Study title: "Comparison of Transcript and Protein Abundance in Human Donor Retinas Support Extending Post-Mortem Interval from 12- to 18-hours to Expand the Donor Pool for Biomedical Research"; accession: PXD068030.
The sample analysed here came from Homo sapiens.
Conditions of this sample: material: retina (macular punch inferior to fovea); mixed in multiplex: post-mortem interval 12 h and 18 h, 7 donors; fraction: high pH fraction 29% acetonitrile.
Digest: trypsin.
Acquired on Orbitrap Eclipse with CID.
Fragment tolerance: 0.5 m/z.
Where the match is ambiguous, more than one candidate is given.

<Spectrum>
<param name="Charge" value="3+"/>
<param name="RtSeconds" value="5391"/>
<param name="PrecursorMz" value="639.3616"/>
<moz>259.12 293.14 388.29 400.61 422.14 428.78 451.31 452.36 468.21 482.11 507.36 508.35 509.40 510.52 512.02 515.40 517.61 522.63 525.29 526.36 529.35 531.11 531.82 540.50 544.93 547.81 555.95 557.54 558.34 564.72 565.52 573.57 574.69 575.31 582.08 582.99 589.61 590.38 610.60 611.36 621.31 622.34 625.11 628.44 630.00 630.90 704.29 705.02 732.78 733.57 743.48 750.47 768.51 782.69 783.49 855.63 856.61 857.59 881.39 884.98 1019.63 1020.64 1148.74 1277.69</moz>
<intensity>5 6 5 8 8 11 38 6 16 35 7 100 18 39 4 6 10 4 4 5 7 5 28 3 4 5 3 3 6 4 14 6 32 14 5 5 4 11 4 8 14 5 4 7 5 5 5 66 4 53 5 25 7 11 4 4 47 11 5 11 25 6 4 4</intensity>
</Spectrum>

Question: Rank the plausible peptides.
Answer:
1. [TMTpro]-PIIDLYEEMGK[TMTpro] | confident, 99%

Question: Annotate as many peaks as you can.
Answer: b5^2 = 428.78, y1 = 451.31, y1 iso1 = 452.36, y2 = 508.35, y2 iso1 = 509.40, b6^2 = 510.52, b2 = 515.40, b7^2 = 574.69, y3-H2O = 621.31, b3 = 628.44, b9^2 = 705.02, b10^2 = 733.57, b4 = 743.48, y4-H2O = 750.47, y4 = 768.51, b5 = 856.61, b5 iso1 = 857.59, b6 = 1019.63, b6 iso1 = 1020.64, b7 = 1148.74, b8 = 1277.69

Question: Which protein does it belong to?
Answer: UMP-CMP kinase (CMPK1, P30085), residues 161 to 171.

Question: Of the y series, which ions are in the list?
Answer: y1, y2 and y4.

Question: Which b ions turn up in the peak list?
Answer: b2, b3, b4, b5, b6, b7, b8, b9 and b10.

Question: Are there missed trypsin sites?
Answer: Count: 0.